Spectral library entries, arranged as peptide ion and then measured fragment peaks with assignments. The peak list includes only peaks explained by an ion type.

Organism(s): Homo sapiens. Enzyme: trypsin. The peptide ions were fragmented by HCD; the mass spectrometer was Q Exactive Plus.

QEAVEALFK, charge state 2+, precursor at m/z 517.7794
BEGIN PEAKS
'101.071': 20.9 (a1)
'102.055': 14.0 (E immonium)
'120.081': 68.9 (F immonium)
'129.102': 66.2 (y1-H2O)
'130.086': 45.3 (y1-NH3)
'143.118': 40.8 (internal-AV-CO)
'147.113': 87.2 (y1)
'171.113': 16.8 (internal-AV)
'201.087': 17.3 (internal-EA)
'229.118': 11.9 (internal-VE)
'230.113': 21.6 (a2)
'240.097': 24.5 (b2-H2O)
'241.081': 30.9 (b2-NH3)
'258.108': 11.8 (b2)
'276.170': 16.2 (y2-H2O)
'294.181': 95.8 (y2)
'300.154': 33.3 (internal-EAV)
'311.134': 18.2 (b3-H2O)
'312.118': 32.5 (b3-NH3)
'314.171': 23.9 (internal-EAL)
'371.191': 22.1 (internal-AVEA)
'407.265': 22.7 (y3)
'410.201': 16.3 (b4-H2O)
'411.184': 14.3 (b4-NH3)
'413.240': 10.0 (internal-VEAL)
'478.302': 54.2 (y4)
'508.773': 66.8 (parent-H2O(2+))
'539.245': 26.9 (b5-H2O)
'589.335': 20.4 (y5-H2O)
'607.344': 100.0 (y5)
'610.282': 74.3 (b6-H2O)
'706.412': 41.4 (y6)
'723.365': 48.5 (b7-H2O)
'777.450': 58.4 (y7)
END PEAKS
Estimated confidence: very strong